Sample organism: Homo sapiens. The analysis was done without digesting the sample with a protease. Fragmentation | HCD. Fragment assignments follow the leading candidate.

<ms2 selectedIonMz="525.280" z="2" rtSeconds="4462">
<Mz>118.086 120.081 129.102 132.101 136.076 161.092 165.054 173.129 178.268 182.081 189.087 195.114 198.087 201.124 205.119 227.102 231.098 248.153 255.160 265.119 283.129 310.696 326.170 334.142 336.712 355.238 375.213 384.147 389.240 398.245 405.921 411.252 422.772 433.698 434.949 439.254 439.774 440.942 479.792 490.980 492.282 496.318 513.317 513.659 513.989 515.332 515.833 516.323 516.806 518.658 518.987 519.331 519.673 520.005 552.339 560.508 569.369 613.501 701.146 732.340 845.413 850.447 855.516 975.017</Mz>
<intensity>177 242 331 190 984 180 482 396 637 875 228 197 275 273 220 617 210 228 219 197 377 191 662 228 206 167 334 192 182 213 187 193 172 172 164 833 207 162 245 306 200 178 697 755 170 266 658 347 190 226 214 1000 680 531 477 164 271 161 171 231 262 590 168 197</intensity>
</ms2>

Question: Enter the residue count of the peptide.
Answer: It contains 9 residues.

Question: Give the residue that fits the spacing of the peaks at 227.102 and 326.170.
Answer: The gap comes to 99.068. The residue that fits is valine (V), residue mass 99.068.

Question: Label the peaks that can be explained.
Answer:
m/z 182.081: y1 +Y
m/z 283.129: y2 +T
m/z 227.102: b2 +PE
m/z 326.170: b3 +V
m/z 439.254: b4 +L
m/z 552.339: b5 +L
m/z 265.119: y2-H2O
m/z 136.076: imm Y

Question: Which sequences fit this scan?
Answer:
- PEVLLQSTY [99%]

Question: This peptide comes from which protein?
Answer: Cyclin-dependent kinase 4 (CDK4, P11802), residues 183 to 191.